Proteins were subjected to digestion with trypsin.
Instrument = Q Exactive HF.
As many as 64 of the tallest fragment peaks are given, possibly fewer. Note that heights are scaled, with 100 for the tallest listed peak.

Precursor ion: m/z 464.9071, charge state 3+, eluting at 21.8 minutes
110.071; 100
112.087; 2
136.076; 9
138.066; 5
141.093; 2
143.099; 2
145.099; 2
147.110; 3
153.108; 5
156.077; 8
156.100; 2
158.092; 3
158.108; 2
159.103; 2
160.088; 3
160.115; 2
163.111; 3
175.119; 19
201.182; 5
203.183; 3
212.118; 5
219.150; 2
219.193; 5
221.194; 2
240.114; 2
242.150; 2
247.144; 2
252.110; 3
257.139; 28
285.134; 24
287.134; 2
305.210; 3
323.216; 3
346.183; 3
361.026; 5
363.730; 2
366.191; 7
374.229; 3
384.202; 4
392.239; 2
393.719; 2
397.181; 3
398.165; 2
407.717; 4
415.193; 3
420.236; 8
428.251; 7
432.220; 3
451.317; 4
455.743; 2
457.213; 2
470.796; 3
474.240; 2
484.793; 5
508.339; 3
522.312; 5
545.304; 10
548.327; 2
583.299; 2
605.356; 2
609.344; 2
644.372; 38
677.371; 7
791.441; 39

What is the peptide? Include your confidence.
[iTRAQ8plex]-DYSNSPLHR
How sure: probable, 95%

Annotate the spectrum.
imm H 110.071, y1+ 175.119, imm Y 136.076, b1+ 420.236, y4+ 522.312, whole tag 305.210, y1-NH3+ 158.092, imm R-NH3 112.087, b2+ 583.299, y5+ 609.344, a1+ 392.239

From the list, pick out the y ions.
y1, y4 and y5.

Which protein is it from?
Putative polypyrimidine tract-binding protein 1 isoform X1 (C7M84_016729, A0A3R7NS49), residues 608 to 616; the same sequence is also encoded elsewhere (other genes: 1).

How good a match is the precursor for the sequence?
A theoretical m/z of 464.9106 puts the error at -7.6 ppm.